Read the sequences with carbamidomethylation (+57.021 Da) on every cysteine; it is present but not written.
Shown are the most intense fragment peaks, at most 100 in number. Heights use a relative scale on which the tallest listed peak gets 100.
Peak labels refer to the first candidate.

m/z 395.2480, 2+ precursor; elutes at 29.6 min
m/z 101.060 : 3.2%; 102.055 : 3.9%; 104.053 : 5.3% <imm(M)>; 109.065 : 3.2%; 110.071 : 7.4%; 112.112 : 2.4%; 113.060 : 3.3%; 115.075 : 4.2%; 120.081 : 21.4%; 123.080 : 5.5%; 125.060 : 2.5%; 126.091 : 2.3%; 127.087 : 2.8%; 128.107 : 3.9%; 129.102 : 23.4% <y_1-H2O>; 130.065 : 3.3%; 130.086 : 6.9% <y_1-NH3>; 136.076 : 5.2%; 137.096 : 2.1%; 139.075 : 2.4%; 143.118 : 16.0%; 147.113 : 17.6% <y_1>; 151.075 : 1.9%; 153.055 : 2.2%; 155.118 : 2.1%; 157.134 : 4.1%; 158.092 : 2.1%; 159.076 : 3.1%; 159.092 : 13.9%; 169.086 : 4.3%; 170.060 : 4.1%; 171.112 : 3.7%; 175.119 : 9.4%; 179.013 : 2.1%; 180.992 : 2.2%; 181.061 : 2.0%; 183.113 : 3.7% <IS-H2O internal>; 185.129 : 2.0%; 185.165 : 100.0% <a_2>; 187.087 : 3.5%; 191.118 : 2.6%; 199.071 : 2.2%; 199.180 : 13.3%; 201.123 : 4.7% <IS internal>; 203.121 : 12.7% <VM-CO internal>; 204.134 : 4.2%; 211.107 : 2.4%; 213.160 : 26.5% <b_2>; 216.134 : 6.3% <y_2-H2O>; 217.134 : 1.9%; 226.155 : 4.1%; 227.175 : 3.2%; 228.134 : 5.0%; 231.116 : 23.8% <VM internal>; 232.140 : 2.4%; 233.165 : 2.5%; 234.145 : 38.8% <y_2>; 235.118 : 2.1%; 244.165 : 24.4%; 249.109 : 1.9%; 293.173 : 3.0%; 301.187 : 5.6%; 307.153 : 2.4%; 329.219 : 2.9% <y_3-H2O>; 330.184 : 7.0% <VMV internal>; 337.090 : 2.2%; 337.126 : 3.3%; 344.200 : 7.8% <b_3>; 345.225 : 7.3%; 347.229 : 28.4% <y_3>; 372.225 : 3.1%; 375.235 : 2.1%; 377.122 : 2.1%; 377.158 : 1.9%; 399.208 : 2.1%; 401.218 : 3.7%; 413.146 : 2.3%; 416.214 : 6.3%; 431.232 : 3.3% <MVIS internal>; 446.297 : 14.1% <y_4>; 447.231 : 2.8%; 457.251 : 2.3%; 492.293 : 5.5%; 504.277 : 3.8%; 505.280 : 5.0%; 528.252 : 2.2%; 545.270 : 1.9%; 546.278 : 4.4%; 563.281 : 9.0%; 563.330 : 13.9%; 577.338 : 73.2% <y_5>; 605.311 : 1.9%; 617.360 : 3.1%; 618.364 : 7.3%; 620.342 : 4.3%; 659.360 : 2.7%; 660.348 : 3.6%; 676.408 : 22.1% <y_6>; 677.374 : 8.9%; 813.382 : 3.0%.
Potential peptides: {"LVMVISK": "99%"}
Elemental formula: C36H68N8O9S
Mass error: -2.0 ppm
Intensity explained: 54%
Bonds covered: 6 of 6
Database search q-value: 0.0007
Observed mass: 788.481 Da
Order not fixed by the main ion series: none

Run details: Proteolysis was carried out with trypsin. The fragmentation method was HCD, and the measurements were made on Orbitrap Exploris 480.